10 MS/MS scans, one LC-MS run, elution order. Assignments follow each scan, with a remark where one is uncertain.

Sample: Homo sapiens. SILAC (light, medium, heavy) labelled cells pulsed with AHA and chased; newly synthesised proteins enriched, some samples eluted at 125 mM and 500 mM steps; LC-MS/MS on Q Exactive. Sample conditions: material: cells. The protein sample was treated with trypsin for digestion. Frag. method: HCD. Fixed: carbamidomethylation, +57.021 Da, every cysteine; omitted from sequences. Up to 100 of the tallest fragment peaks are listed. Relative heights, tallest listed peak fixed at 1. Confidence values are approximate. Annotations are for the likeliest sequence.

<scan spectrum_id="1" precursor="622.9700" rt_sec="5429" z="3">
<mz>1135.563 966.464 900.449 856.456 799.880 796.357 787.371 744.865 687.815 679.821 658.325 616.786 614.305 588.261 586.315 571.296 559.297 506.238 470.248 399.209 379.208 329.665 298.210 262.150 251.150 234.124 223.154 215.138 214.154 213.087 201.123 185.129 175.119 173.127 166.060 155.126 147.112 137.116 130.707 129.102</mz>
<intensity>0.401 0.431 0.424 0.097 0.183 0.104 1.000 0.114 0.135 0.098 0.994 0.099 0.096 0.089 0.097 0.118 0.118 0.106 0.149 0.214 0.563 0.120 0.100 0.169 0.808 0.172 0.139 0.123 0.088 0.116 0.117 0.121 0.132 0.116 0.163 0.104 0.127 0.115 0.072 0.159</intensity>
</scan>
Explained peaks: 173.13 = int LS-CO, 175.12 = y1, 201.12 = int LS, 223.15 = a2, 251.15 = b2, 262.15 = y2, 329.67 = y6^2, 379.21 = b3, 399.21 = y3, 470.25 = y4, 571.30 = y5, 658.33 = y6, 687.82 = y13^2, 787.37 = y7, 900.45 = y8, 966.46 = b9
Peptide: LHQLSGSDQLESTAHSR at M+1 - fair, 80%; LHQLSGSDQ(deam)LESTAHSR - speculative, 5%
The 1 Da shift has two readings: isotope or deamidation.

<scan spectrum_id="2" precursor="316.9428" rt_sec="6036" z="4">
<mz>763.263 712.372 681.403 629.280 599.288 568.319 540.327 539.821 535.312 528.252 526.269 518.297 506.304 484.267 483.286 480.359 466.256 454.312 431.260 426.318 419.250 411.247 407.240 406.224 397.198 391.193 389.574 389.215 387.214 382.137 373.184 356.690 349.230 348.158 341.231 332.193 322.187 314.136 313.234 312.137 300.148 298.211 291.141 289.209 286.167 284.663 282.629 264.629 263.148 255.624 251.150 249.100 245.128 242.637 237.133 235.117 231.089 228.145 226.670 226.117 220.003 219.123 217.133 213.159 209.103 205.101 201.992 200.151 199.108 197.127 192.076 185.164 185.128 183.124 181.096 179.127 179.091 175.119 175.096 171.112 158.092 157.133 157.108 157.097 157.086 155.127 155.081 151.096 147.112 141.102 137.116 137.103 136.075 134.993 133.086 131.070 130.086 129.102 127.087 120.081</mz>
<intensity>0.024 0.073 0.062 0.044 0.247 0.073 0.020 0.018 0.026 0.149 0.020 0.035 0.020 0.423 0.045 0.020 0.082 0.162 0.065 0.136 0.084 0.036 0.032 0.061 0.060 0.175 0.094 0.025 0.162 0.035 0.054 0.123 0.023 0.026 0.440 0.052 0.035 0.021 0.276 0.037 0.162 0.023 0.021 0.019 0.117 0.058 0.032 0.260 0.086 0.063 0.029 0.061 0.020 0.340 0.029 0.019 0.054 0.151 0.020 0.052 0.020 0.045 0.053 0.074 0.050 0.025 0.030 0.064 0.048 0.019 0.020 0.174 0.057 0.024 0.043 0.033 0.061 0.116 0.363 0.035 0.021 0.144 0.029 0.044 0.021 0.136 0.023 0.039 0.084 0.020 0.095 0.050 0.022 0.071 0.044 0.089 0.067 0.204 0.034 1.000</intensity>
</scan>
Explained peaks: 157.11 = y1-H2O, 158.09 = y1-NH3, 175.12 = y1, 200.15 = a2, 228.15 = b2, 255.62 = y4-H2O^2, 264.63 = y4^2, 291.14 = y5-H2O^2, 298.21 = int ALI, 300.15 = y5^2, 313.23 = a3, 322.19 = int LAH, 341.23 = b3, 356.69 = y6^2, 373.18 = y3-H2O, 391.19 = y3, 406.22 = y7^2, 426.32 = a4, 454.31 = b4, 528.25 = y4, 599.29 = y5, 712.37 = y6
Peptide: RALIVLAHSER - firm, 99%
Monoisotopic mass: 1263.7412 Da

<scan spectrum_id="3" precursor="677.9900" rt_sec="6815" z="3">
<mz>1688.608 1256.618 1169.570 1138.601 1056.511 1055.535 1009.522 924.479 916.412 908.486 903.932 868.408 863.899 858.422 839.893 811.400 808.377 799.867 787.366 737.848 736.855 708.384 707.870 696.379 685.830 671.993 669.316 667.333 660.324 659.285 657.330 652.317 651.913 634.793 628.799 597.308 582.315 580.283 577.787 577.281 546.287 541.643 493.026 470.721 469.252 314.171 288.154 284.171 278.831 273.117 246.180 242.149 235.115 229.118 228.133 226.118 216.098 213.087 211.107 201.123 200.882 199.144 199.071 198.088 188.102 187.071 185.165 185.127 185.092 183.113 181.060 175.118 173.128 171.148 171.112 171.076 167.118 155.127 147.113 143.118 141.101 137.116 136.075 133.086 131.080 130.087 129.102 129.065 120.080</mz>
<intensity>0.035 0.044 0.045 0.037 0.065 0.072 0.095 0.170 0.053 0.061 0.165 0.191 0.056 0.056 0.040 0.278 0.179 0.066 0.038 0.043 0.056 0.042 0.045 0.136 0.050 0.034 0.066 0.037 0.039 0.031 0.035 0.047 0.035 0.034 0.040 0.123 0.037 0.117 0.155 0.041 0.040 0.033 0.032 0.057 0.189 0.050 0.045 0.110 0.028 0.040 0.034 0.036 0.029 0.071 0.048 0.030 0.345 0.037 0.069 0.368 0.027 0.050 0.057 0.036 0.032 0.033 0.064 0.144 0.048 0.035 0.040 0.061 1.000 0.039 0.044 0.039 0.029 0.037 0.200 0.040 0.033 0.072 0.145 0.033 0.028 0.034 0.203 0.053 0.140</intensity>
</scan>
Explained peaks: 129.07 = int GA, 129.10 = y1-H2O, 130.09 = y1-NH3, 147.11 = y1, 173.13 = a2, 183.11 = b2-H2O, 188.10 = int SQ-CO, 198.09 = int SQ-H2O, 201.12 = b2, 216.10 = int SQ, 228.13 = int VQ, 229.12 = int LD, 273.12 = int SQG, 284.17 = y2, 288.15 = b3, 469.25 = y5, 580.28 = y6-NH3, 597.31 = y6, 628.80 = y12^2, 671.99 = precursor-NH3^3, 685.83 = y13^2, 696.38 = y7, 799.87 = y16-NH3^2, 808.38 = y16^2, 811.40 = y8, 863.90 = y17-NH3^2, 924.48 = y9, 1055.54 = y10, 1169.57 = y11, 1256.62 = y12
Peptide: SLSQGSTNSNMLDVQGGAHK at M+1 - fair, 70%; SLSQ(deam)GSTNSNMLDVQGGAHK - speculative, 20%
The 1 Da shift has two readings: isotope or deamidation.

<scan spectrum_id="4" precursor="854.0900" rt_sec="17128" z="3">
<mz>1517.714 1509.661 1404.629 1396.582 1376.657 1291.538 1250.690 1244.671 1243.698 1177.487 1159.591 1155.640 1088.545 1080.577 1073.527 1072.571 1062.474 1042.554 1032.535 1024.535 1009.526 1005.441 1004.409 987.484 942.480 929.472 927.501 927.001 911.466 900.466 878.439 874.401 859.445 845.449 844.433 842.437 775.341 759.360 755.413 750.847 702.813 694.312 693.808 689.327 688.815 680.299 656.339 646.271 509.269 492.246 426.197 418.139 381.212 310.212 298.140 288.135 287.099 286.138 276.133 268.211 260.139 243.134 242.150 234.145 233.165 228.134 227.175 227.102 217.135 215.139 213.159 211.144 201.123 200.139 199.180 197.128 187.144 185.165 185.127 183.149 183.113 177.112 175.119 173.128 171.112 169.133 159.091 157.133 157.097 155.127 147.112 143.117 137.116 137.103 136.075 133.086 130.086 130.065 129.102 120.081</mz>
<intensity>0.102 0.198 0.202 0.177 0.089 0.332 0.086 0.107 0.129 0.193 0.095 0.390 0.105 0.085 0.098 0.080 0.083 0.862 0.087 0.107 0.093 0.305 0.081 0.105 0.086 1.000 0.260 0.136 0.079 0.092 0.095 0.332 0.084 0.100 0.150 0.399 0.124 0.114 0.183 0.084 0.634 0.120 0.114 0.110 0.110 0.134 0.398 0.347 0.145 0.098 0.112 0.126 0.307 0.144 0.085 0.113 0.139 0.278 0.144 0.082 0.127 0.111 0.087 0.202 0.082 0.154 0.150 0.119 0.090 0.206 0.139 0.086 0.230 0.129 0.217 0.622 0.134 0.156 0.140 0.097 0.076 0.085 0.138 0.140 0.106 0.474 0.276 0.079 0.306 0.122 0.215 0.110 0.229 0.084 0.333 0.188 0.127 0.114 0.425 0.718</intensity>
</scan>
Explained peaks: 120.08 = immonium F, 129.10 = y1-H2O, 130.09 = y1-NH3, 147.11 = y1, 159.09 = immonium W, 173.13 = int LS-CO, 183.11 = int LS-H2O, 199.18 = int LL-CO, 200.14 = int NL-CO, 201.12 = int LS, 227.18 = int LL, 228.13 = int NL, 234.15 = y2, 260.14 = a2, 276.13 = int FQ, 287.10 = int GDN, 288.14 = b2, 381.21 = y3, 418.14 = int MGDN, 492.25 = y4-NH3, 509.27 = y4, 646.27 = b11^2, 656.34 = y5, 693.81 = b12-H2O^2, 694.31 = b12-NH3^2, 702.81 = b12^2, 750.85 = b13-NH3^2, 755.41 = y6, 759.36 = b13^2, 775.34 = b6, 842.44 = y7, 874.40 = b7, 911.47 = y8-H2O, 929.47 = y8, 1005.44 = b8, 1024.54 = y9-H2O, 1042.55 = y9, 1062.47 = b9, 1155.64 = y10, 1177.49 = b10, 1250.69 = y11-H2O, 1291.54 = b11, 1404.63 = b12, 1517.71 = b13
Peptide: TWSRDEVMGDNLLLSSVFQFSK at M+1 - good, 90%
Monoisotopic mass: 2558.2475 Da

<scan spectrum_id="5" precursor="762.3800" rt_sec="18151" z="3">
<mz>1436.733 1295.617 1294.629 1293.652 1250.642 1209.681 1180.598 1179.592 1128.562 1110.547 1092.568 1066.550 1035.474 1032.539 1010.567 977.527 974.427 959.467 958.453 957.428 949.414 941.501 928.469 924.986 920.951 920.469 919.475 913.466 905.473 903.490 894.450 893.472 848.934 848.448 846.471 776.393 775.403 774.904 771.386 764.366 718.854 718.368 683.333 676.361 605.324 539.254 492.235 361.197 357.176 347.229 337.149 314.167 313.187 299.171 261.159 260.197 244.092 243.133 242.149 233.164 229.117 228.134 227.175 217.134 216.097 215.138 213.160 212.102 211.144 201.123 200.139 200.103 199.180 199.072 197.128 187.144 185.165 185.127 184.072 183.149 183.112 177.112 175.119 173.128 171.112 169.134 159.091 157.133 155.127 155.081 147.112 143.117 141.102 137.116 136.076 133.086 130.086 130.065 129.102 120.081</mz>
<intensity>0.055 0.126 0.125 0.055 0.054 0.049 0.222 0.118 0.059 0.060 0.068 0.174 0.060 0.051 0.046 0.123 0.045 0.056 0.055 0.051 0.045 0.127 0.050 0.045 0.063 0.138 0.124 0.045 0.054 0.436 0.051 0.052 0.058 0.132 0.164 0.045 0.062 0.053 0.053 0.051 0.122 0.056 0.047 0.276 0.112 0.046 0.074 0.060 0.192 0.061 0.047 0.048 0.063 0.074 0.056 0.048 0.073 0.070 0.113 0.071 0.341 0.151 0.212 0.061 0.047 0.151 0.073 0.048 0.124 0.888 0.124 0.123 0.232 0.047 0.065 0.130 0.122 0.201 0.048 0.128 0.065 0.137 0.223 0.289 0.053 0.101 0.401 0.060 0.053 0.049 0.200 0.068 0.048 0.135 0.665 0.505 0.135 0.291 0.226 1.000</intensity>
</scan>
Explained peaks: 120.08 = immonium F, 136.08 = immonium Y, 159.09 = immonium W, 175.12 = y1, 200.10 = b2, 228.13 = int GGI, 242.15 = int GIA, 299.17 = int GGIA, 361.20 = y2, 492.24 = y3, 605.32 = y4, 676.36 = y5, 846.47 = y7, 903.49 = y8, 974.43 = b9-H2O, 1066.55 = y9, 1180.60 = y10, 1293.65 = y11
Peptide: QAATEFGWTLNYGGIALMWR - firm, 98%
Monoisotopic mass: 2284.1099 Da

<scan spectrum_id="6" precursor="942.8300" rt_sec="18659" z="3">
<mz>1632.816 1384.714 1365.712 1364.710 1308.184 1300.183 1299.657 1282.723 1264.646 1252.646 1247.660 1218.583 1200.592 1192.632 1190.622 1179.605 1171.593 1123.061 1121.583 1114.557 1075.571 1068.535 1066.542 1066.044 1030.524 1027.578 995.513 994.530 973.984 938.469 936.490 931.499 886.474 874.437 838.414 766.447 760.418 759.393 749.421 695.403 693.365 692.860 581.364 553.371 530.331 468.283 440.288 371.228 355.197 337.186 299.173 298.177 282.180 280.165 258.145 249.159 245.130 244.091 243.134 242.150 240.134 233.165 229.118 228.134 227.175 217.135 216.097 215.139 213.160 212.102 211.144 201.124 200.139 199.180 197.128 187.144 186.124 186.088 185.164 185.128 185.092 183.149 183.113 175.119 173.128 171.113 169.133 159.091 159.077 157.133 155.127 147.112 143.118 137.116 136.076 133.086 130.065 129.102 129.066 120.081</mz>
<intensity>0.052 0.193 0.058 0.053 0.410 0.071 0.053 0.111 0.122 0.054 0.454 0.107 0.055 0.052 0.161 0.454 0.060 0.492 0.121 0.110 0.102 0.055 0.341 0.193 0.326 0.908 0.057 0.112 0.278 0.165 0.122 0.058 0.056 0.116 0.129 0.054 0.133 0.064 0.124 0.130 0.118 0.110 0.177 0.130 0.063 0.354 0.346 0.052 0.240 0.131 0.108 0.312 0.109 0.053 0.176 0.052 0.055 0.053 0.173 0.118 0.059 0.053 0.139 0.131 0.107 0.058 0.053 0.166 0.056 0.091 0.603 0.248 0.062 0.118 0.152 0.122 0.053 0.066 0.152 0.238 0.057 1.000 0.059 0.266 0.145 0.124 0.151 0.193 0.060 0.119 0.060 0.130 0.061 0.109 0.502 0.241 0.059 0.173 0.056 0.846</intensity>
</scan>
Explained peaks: 120.08 = immonium F, 136.08 = immonium Y, 143.12 = int GL-CO, 157.13 = int AL-CO, 171.11 = int GL, 173.13 = int LS-CO, 175.12 = y1, 183.11 = int LS-H2O, 183.15 = a2, 185.13 = int AL, 186.09 = int NA, 187.14 = int IT-CO, 197.13 = int IT-H2O, 199.18 = int LL-CO, 200.14 = int LN-CO, 201.12 = int LS, 211.14 = b2, 215.14 = int IT, 216.10 = int QD-CO, 227.18 = int LL, 228.13 = int LN, 240.13 = int LSG-H2O, 243.13 = int EL, 244.09 = int QD, 258.15 = int LSG, 280.17 = b3-H2O, 298.18 = b3, 299.17 = int LNA, 337.19 = b4-H2O, 355.20 = b4, 371.23 = int LSGL, 440.29 = a5, 468.28 = b5, 530.33 = y4, 553.37 = a6, 581.36 = b6, 692.86 = y12^2, 693.37 = y12^2 iso1, 695.40 = b7, 749.42 = b8-NH3, 760.42 = y6, 766.45 = b8, 874.44 = y15^2, 936.49 = precursor-H2O^3, 938.47 = y16^2, 973.98 = y17^2, 1027.58 = y9, 1030.52 = y18^2, 1066.04 = y19^2, 1066.54 = y19^2 iso1, 1114.56 = y20-NH3^2, 1123.06 = y20^2, 1179.61 = y21^2, 1190.62 = y10, 1247.66 = y11, 1264.65 = y23^2, 1299.66 = y24-NH3^2, 1308.18 = y24^2, 1364.71 = y25^2, 1384.71 = y12, 1632.82 = y14
Peptide: PLSGLLNALAQDTFHGYPGITEELLR at M+1 - good, 90%
Monoisotopic mass: 2824.4759 Da

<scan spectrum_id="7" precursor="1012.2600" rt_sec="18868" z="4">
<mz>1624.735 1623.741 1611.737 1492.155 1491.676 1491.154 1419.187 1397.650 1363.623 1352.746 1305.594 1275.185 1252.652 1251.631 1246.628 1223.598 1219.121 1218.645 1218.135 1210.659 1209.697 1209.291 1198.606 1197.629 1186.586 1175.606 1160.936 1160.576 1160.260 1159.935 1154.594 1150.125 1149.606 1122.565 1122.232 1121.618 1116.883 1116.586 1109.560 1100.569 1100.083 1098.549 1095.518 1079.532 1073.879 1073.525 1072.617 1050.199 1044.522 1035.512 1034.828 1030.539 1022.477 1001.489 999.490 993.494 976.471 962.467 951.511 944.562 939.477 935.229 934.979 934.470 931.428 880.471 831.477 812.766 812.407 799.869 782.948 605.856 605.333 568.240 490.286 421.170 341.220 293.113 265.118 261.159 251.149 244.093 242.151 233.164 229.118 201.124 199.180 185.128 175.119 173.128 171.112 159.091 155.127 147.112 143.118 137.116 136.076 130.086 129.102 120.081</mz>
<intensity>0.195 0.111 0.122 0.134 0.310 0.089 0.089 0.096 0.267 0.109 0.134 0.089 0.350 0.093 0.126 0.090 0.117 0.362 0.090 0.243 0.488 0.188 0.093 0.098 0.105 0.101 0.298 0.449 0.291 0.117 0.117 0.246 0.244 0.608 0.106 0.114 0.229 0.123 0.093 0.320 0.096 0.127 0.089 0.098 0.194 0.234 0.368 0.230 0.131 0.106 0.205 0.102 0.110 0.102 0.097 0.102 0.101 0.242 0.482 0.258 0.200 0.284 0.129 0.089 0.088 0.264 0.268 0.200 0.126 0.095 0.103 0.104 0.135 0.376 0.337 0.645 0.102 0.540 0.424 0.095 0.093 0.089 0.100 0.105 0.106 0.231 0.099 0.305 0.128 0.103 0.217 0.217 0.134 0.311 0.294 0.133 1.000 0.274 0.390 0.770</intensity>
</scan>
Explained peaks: 120.08 = immonium F, 129.10 = y1-H2O, 130.09 = y1-NH3, 136.08 = immonium Y, 147.11 = y1, 265.12 = a2, 293.11 = b2, 421.17 = b3, 490.29 = y4, 568.24 = b4, 782.95 = y13^2, 831.48 = y7, 944.56 = y8, 1072.62 = y9, 1100.08 = y18^2, 1122.23 = y28^3, 1122.57 = y28^3 iso1, 1149.61 = y19^2, 1159.94 = y29^3, 1160.26 = y29^3 iso1, 1209.70 = y10, 1218.14 = y20^2, 1218.65 = y20^2 iso1, 1251.63 = y31^3, 1305.59 = b21^2
Peptide: YEQFIFADHTNMIHVENVYEEILHQILLDETLK at M+1 - good, 85%
Monoisotopic mass: 4043.9979 Da

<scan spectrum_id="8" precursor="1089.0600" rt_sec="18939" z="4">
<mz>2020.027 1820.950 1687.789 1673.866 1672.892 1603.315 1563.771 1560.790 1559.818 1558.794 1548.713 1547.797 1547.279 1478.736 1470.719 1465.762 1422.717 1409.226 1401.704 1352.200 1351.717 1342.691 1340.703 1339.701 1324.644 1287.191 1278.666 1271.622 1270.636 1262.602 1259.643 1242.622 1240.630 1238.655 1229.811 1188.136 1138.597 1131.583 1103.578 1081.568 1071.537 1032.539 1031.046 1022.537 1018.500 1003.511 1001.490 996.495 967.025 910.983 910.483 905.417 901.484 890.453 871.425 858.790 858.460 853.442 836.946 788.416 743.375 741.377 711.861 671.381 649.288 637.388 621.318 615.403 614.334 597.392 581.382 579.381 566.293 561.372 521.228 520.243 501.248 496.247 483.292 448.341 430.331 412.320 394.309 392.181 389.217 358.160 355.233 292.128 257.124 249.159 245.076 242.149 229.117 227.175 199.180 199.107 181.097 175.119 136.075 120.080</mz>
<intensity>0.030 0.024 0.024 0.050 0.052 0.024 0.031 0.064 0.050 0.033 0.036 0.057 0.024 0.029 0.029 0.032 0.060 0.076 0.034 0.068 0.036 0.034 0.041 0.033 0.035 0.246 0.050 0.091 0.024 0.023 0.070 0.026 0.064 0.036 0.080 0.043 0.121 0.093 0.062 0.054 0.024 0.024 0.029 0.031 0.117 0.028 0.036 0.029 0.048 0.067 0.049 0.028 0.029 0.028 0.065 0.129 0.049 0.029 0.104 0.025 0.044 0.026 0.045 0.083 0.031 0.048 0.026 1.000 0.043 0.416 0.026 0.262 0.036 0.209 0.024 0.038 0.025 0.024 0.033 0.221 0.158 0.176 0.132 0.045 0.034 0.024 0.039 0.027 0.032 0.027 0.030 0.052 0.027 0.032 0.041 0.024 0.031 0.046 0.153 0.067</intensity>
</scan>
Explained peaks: 120.08 = immonium F, 136.08 = immonium Y, 175.12 = y1, 199.18 = a2, 227.18 = b2, 355.23 = b3, 358.16 = int LDE, 389.22 = int QFI, 392.18 = int YLD, 483.29 = b4, 501.25 = int LQQM, 520.24 = int QYLD, 614.33 = b5, 671.38 = y6, 743.38 = b6, 788.42 = y14^2, 836.95 = y15^2, 858.46 = y23^3, 858.79 = y23^3 iso1, 871.43 = b7, 901.48 = y24^3, 910.48 = y16^2, 910.98 = y16^2 iso1, 967.03 = y17^2, 1001.49 = b8-NH3, 1018.50 = b8, 1022.54 = y18-NH3^2, 1031.05 = y18^2, 1081.57 = y19^2, 1103.58 = y10, 1131.58 = b9, 1138.60 = y20^2, 1188.14 = y21^2, 1238.66 = y22^2, 1240.63 = y11, 1242.62 = b10-NH3, 1259.64 = b10, 1278.67 = y23-NH3^2, 1287.19 = y23^2, 1339.70 = y12, 1340.70 = y12 iso1, 1342.69 = y24-H2O^2, 1351.72 = y24^2, 1409.23 = y25^2, 1422.72 = b11, 1465.76 = y26^2, 1547.28 = y27^2, 1547.80 = b26-H2O^2, 1558.79 = y14-NH3, 1672.89 = y15
Peptide: LLQQMEQFIQYLDEPTVNTQIFPHVVHGFLDTNPAIR at M+1 - good, 90%
Monoisotopic mass: 4351.2100 Da

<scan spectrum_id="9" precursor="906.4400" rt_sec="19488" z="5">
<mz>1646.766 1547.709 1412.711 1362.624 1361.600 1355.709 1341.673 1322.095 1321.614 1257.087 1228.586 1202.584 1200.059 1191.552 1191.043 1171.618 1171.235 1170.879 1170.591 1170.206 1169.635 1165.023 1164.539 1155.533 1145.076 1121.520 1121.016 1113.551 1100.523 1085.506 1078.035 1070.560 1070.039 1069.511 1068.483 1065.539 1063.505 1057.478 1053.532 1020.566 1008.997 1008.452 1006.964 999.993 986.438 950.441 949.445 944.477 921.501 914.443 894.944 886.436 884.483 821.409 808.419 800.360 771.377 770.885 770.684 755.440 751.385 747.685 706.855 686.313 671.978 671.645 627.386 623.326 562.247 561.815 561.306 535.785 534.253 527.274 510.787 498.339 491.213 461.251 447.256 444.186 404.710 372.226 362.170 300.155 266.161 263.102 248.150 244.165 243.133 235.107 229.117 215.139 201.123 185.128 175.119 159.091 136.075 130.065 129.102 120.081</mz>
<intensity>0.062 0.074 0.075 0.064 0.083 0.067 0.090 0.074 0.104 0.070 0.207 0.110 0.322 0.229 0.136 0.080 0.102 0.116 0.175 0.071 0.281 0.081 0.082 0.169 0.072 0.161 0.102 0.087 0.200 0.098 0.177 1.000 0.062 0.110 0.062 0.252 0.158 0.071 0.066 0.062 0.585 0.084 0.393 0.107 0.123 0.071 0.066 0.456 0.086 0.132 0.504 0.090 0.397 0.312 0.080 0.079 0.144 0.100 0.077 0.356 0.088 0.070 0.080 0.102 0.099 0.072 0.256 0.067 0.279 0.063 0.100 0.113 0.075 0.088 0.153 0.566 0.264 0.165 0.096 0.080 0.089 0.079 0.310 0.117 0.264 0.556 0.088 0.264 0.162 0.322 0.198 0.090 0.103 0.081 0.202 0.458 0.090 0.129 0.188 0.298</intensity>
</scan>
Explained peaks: 120.08 = immonium F, 129.10 = y1-H2O, 136.08 = immonium Y, 159.09 = immonium W, 185.13 = int AL, 201.12 = int VT, 215.14 = int IE-CO, 229.12 = int DI, 243.13 = int IE, 244.17 = y2, 248.15 = b2-H2O, 266.16 = b2, 372.23 = y3, 404.71 = b8^2, 461.25 = b9^2, 510.79 = b10^2, 534.25 = b5-NH3, 561.31 = b11^2, 623.33 = y5, 671.65 = b18^3, 671.98 = b18^3 iso1, 706.86 = y11^2, 747.69 = b20^3, 751.39 = y6, 770.89 = y12^2, 808.42 = b8, 821.41 = y13^2, 886.44 = y14-NH3^2, 894.94 = y14^2, 914.44 = y7, 921.50 = b9, 944.48 = y15^2, 949.45 = b17^2, 999.99 = y16-H2O^2, 1006.96 = b18^2, 1009.00 = y16^2, 1020.57 = b10, 1063.51 = b19^2, 1065.54 = y17^2, 1100.52 = y8, 1121.02 = b20^2, 1121.52 = b20^2 iso1, 1155.53 = b21-H2O^2, 1164.54 = b21^2, 1170.21 = y29^3, 1191.04 = b22-H2O^2, 1191.55 = b22-NH3^2, 1200.06 = b22^2, 1228.59 = y9, 1341.67 = y10, 1412.71 = y11
Peptide: HKPGMVSALVTMYSHEEDIDSAIEVFTQAIQWYQNHQPK - firm, 99%
Monoisotopic mass: 4527.1628 Da

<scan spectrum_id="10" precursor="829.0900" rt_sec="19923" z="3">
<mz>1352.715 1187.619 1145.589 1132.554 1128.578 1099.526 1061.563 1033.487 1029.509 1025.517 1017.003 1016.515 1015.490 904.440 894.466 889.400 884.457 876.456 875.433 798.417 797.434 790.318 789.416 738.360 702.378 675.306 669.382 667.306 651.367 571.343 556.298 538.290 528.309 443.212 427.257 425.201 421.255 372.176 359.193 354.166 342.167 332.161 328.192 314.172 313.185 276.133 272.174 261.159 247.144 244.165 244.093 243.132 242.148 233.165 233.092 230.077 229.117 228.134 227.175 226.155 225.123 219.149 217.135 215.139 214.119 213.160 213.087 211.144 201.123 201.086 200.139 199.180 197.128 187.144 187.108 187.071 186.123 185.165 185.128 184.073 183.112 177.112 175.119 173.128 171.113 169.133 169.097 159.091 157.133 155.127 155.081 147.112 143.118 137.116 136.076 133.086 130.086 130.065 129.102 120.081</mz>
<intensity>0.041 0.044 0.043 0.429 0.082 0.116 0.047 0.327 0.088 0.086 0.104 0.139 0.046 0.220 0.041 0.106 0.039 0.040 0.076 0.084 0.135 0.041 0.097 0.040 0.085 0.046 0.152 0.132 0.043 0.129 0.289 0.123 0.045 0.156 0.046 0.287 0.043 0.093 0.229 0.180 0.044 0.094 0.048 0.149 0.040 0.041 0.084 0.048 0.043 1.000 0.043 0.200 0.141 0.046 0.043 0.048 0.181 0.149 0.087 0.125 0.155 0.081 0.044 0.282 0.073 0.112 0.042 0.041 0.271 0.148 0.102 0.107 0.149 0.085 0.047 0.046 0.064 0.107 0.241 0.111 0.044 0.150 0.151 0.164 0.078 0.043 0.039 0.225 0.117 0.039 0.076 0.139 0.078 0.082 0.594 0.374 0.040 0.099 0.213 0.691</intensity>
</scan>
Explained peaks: 129.10 = y1-H2O, 130.09 = y1-NH3, 147.11 = y1, 215.14 = a2, 225.12 = b2-H2O, 226.16 = y2-H2O, 243.13 = b2, 244.17 = y2, 313.19 = int NVV, 314.17 = int LEA, 332.16 = int SML, 342.17 = y3-NH3, 354.17 = b3-H2O, 359.19 = y3, 372.18 = b3, 425.20 = b4-H2O, 427.26 = int LEAL, 443.21 = b4, 538.29 = b5-H2O, 556.30 = b5, 571.34 = y5, 651.37 = b6-H2O, 669.38 = b6, 702.38 = y6, 789.42 = y7, 797.43 = b7, 894.47 = b8-NH3, 904.44 = y8, 1033.49 = y9, 1132.55 = y10, 1352.72 = b12
Peptide: ELEALIQNLDNVVEDSMLVDPK at M+1 - good, 85%
Monoisotopic mass: 2483.2465 Da